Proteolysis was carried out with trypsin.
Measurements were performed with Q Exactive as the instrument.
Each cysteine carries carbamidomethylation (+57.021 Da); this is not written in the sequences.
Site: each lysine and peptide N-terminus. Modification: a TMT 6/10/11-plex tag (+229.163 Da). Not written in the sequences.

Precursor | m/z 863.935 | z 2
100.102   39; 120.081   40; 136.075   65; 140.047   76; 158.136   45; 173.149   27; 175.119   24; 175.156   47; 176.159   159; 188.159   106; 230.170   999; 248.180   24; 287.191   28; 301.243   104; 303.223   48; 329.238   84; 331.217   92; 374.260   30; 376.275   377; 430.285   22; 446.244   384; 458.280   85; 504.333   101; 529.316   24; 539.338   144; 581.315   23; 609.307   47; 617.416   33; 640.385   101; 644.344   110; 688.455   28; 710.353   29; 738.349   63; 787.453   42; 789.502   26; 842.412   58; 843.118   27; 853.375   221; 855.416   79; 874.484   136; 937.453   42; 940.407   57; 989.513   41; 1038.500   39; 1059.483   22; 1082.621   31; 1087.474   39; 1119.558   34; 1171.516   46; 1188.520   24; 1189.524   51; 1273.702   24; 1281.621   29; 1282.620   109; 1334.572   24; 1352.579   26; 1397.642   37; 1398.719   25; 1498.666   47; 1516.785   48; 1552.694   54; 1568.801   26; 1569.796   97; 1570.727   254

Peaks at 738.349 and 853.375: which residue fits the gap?
Subtraction gives 115.026, which matches the residue mass of aspartate (D) (115.027).

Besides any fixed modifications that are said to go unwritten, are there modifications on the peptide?
Nope.

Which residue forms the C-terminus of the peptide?
Lysine, i.e. K.

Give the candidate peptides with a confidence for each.
TDYEDSFTYK
Confidence: confident

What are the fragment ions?
230.170 is intact tag, 446.244 is b2, 376.275 is y1, 853.375 is b5, 539.338 is y2, 874.484 is y5, 640.385 is y3, 331.217 is b1, 855.416 is precursor-17^2, 136.075 is imm. Y, 738.349 is b4, 940.407 is b6, 303.223 is a1, 609.307 is b3, 787.453 is y4, 989.513 is y6, 120.081 is imm. F, 1087.474 is b7, 710.353 is a4, 1281.621 is y8, 1188.520 is b8, 581.315 is a3, 1059.483 is a7

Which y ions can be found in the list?
y1, y2, y3, y4, y5, y6 and y8.

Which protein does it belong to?
Anoctamin (NEMVEDRAFT_v1g159852, A7RKU7), residues 499 to 508; the same sequence is also encoded elsewhere (other genes: 1).